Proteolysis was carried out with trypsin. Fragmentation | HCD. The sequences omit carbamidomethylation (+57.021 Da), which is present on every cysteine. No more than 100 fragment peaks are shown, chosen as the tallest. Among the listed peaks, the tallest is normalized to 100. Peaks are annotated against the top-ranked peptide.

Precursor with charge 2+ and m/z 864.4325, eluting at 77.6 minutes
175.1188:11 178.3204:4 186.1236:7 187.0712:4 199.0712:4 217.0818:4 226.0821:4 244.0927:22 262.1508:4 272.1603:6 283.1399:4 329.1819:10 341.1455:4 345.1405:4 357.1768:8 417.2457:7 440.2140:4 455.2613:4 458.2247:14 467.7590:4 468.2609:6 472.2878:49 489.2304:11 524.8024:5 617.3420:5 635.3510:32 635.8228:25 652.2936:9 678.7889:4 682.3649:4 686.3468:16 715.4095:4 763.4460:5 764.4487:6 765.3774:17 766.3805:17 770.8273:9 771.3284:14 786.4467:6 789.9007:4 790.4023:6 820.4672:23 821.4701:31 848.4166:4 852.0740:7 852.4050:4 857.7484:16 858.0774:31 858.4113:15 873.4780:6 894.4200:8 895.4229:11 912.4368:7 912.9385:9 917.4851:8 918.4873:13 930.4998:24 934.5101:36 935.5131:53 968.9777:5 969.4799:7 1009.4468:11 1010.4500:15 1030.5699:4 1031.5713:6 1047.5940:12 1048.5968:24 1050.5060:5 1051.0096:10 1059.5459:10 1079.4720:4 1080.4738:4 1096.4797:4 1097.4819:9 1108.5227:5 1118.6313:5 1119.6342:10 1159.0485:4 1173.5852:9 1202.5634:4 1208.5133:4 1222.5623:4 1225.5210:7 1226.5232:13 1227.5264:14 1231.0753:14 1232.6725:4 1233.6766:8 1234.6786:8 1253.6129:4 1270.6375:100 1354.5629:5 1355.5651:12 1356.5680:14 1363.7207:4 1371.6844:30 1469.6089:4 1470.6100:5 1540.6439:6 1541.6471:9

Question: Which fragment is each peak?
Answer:
* 175.1188 = y1
* 417.2457 = y3
* 715.4095 = y6
* 786.4467 = y7
* 873.4780 = y8
* 930.4998 = y9
* 1059.5459 = y10
* 1173.5852 = y11
* 1270.6375 = y12
* 635.8228 = y12(2+)
* 1371.6844 = y13
* 686.3468 = y13(2+)
* 187.0712 = b2
* 244.0927 = b3
* 357.1768 = b4
* 458.2247 = b5
* 1253.6129 = y12-NH3
* 226.0821 = b3-H2O
* 440.2140 = b5-H2O
* 652.2936 = b7-NH3
* 329.1819 = a4
* 272.1603 = internal-GIT
* 341.1455 = internal-PNE
* 345.1405 = internal-EGSA

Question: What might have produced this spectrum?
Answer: DAGITPNEGSANAILER - 99%

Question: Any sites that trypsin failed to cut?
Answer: None.

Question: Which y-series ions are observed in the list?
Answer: y1, y3, y6, y7, y8, y9, y10, y11, y12 and y13.

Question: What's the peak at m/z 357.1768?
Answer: That peak, m/z 357.1768, is b4: the first 4 residues (DAGI), charge 1+.